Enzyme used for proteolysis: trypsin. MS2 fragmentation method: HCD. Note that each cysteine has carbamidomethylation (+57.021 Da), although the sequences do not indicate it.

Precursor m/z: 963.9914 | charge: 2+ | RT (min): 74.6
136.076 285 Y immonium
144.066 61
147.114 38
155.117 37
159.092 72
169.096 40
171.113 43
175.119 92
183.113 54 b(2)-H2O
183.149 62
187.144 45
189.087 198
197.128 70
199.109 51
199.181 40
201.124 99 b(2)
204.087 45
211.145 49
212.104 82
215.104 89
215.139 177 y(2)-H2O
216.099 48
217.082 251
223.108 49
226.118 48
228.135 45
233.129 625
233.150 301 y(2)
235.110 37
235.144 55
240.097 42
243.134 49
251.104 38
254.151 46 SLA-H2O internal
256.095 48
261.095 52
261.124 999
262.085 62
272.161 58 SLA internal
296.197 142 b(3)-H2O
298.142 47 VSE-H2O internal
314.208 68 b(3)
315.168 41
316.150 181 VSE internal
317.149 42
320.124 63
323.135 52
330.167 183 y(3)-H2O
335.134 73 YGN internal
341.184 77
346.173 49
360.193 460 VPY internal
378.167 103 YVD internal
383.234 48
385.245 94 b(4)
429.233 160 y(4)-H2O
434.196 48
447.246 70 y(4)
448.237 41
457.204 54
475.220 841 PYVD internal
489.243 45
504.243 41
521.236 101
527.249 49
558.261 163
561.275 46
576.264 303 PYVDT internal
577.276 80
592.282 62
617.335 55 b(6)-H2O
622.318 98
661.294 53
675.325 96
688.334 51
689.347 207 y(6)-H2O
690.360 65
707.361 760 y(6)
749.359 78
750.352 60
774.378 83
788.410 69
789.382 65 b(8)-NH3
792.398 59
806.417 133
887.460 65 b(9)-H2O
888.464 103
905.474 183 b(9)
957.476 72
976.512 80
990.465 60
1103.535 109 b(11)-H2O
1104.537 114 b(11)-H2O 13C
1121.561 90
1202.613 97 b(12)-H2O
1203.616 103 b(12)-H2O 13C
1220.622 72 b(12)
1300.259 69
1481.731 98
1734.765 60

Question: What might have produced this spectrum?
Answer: LSLASYGNVSEVPYVDTL [secure, 99%]